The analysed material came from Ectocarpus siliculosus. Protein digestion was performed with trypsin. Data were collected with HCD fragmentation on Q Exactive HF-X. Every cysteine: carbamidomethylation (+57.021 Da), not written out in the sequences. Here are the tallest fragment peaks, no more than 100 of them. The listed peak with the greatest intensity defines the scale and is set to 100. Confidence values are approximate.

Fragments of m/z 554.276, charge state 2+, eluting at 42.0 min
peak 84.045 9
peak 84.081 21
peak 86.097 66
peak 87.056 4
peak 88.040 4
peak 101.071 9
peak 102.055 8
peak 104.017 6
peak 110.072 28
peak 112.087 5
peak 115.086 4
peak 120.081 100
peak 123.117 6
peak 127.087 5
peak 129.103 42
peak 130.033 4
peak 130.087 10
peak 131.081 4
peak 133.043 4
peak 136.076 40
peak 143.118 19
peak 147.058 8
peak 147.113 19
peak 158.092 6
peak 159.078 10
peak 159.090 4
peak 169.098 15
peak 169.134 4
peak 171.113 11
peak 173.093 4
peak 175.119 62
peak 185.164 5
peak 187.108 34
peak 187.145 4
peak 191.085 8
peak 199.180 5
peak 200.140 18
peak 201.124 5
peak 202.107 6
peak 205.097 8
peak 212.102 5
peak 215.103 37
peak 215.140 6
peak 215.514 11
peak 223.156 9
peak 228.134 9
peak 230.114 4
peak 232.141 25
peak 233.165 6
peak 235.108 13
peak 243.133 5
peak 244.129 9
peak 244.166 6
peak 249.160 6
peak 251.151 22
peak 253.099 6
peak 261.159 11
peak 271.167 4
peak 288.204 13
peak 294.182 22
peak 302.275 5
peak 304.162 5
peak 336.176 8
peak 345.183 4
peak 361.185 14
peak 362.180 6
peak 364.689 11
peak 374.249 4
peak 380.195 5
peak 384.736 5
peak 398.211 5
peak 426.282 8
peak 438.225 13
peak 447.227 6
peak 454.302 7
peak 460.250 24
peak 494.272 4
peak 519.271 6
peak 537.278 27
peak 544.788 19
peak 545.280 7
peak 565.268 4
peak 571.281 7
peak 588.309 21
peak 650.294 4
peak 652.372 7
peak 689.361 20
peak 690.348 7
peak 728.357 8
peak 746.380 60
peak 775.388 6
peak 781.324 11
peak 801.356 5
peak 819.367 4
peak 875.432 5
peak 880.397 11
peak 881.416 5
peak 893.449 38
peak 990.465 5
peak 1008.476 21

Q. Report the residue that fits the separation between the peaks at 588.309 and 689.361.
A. The gap amounts to 101.052; the matching residue is threonine (T) at residue mass 101.048.

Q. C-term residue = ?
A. Arginine [R].

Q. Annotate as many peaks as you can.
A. y1+ +R 175.12; y2+ +G 232.14; y3+ +E 361.19; y4+ +V 460.25; y5+ +Q 588.31; y6+ +T 689.36; y6++ 345.18; y7+ +G 746.38; y8+ +F 893.45; y8++ 447.23; y9+ +D 1008.48; b2+ +VD 215.10; y1-NH3+ 158.09; y5-NH3+ 571.28; y6-H2O++ 336.18; y7-H2O++ 364.69; y8-H2O+ 875.43; y8-H2O++ 438.23; y9-H2O+ 990.47; a2+ 187.11; internal-GT-CO 131.08; internal-GT 159.08; internal-QV-CO 200.14; internal-FG 205.10; internal-TQ-H2O 212.10; internal-QV 228.13; internal-TQ 230.11; Imm-E-H2O 84.05; Imm-D 88.04; Imm-Q 101.07; Imm-E 102.06; Imm-R-NH3 112.09; Imm-F 120.08

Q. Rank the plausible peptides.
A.
1. VDFGTQVEGR | 99%

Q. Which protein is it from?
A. Methionine aminopeptidase 2 (Esi_0000_0223, D8LB38), residues 302 to 311.

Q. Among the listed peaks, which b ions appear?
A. b2.

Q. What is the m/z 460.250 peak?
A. That peak, m/z 460.250, is y4+: the last 4 residues (VEGR), charge 1+.

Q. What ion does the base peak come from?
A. That peak, m/z 120.081, is Imm-F: the immonium ion of phenylalanine.